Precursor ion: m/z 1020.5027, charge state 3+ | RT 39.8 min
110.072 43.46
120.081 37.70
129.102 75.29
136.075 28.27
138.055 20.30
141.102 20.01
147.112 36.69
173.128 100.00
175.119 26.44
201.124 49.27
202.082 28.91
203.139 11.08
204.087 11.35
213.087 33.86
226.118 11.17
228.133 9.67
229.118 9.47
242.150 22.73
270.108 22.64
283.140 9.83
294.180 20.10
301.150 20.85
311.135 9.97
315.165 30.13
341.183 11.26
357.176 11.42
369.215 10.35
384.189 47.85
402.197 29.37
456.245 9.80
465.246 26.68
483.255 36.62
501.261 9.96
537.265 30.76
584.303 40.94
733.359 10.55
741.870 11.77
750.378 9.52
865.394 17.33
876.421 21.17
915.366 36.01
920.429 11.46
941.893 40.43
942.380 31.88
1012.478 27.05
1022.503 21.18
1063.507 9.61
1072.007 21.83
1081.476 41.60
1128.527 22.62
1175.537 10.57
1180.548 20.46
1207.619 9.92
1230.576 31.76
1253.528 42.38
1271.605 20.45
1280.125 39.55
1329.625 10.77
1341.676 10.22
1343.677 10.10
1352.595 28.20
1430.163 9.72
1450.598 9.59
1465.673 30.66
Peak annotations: y2 203.139, y9 1081.476, y11 1253.528, y12 1352.595, y13 1465.673, y19²⁺ 1072.007, y22²⁺ 1230.576, y23²⁺ 1280.125, y24²⁺ 1329.625, y26²⁺ 1430.163, b2 201.124, b3 315.165, b4 402.197, b5 501.261, y19-NH3²⁺ 1063.507, y23-NH3²⁺ 1271.605, b4-H2O 384.189, b5-H2O 483.255, a2 173.128, internal NS 202.082, internal PD 213.087, internal LN 228.133, internal NSV-H2O 283.140, internal NSV 301.150, internal PDK 341.183, imm(H) 110.072, imm(F) 120.081
ID: SLNSVVTSEPDKHSLLVGDFREDDDTAL
Assignment confidence: probable
Error: +4.3 ppm; Matched intensity: 51%; Bonds covered: 11 of 27; Protein's organism: Homo sapiens

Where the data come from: Taxon: Homo sapiens. The sample: run type: fraction series; strain: MHCC97H; material: cells; health: hepatocellular carcinoma; method: Q Exactive, data-dependent LC-MS/MS. Fragmentation was carried out by HCD.